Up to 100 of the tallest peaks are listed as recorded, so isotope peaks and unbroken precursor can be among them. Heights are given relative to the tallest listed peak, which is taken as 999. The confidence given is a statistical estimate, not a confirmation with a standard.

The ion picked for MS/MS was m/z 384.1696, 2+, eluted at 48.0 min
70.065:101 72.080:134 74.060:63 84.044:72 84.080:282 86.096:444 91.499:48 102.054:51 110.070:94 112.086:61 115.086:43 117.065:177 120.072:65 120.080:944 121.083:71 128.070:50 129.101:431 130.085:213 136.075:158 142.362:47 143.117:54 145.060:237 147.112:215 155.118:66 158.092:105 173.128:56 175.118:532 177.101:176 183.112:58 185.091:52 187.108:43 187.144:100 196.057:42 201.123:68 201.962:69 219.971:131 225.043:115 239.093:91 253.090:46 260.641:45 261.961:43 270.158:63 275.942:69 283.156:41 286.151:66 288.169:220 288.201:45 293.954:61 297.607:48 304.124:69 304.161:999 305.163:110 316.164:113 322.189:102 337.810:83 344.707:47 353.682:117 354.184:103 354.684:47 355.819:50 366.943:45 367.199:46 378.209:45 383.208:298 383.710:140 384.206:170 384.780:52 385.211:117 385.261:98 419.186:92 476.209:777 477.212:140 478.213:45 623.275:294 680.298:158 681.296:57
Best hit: SGFGDER
ID confidence: confident, 99%
Modifications: none; Elemental formula: C31H46N10O13; Bond coverage: 6 of 6; Measured neutral mass: 766.325 Da
Peaks accounted for: 84.044 immonium E-H2O; 102.054 immonium E; 112.086 immonium R-NH3; 117.065 a2; 120.080 immonium F; 121.083 immonium F isotope; 145.060 b2; 158.092 y1-NH3; 175.118 y1; 286.151 y2-H2O; 304.161 y2; 305.163 y2 isotope; 419.186 y3; 476.209 y4; 477.212 y4 isotope; 478.213 y4 2nd isotope; 623.275 y5; 680.298 y6; 681.296 y6 isotope

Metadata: Recorded for this sample: organism: Saccharomyces cerevisiae. Digestion was done with trypsin. Fragmentation technique: HCD.